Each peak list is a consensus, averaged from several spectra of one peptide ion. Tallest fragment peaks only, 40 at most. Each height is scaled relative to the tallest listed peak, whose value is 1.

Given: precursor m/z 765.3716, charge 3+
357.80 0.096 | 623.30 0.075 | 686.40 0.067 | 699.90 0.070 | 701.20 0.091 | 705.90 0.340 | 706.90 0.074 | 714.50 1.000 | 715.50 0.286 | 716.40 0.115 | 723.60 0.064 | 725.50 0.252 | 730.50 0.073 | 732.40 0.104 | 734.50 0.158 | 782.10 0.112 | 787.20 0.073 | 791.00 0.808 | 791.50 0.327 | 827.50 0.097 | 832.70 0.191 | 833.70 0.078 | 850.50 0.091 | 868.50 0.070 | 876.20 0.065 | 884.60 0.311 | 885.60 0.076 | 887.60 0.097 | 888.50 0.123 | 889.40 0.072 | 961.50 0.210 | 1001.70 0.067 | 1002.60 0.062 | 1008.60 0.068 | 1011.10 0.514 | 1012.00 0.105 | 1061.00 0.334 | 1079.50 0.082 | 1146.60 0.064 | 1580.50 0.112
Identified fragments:
714.50  y6
357.80  y6²⁺
827.50  y7
884.60  y8
787.20  y15²⁺
623.30  b6
850.50  b8
1008.60  b10
1079.50  b11
705.90  b14²⁺
734.50  b15²⁺
791.00  b16²⁺
961.50  b19²⁺
1011.10  b20²⁺
725.50  b15-H2O²⁺
782.10  b16-H2O²⁺
715.50  y6 M+1
885.60  y8 M+1
Possible sequences: {"ASTTM(+15.99)DVQSAADDTGLPMLVVR": "90%"}
Calculated monoisotopic mass: 2293.0930 Da
Protein match: Outer membrane protein assembly factor BamC (bamC, P0A903)
Species: Escherichia coli

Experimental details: Species of origin: Escherichia coli. Fragmentation by CID. Fragment tolerance: 0.5 m/z.